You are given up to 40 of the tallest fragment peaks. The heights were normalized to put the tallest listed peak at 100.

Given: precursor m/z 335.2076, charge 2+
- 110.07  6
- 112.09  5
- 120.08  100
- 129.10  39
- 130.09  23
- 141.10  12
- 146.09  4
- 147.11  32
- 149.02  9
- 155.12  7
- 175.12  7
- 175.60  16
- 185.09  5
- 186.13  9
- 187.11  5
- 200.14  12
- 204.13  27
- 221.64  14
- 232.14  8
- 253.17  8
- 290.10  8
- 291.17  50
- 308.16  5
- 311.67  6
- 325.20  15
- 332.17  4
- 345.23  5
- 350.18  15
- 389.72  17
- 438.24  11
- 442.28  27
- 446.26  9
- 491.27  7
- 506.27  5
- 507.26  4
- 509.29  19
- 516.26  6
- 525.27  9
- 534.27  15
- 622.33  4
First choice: AGVPIGR
Confidence: 90%
Mods: none
Molecular formula: C29H52N10O8
Mass error: +5.5 ppm
Matched intensity: 13%
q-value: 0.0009
From protein: Cytochrome oxidase assembly protein SHY1 (SHY1, P53266)
Location: 325-331
Species: Saccharomyces cerevisiae
Annotation: 175.12 is y_1; 232.14 is y_2; 345.23 is y_3; 442.28 is y_4; 221.64 is y_4++; 200.14 is a_3; 112.09 is R-NH3 immonium
Further peaks fit a co-eluting peptide: NIRPSFSGK [z=3] - 147.11 is y_1; 204.13 is y_2; 291.17 is y_3; 438.24 is y_4; 525.27 is y_5; 622.33 is y_6

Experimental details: Taxonomy: Saccharomyces cerevisiae. Sample details: material: mitochondria; genotype: fmp40 deletion; method: Orbitrap Exploris 480, DDA positive mode. The sample was digested using trypsin. The method of fragmentation was HCD.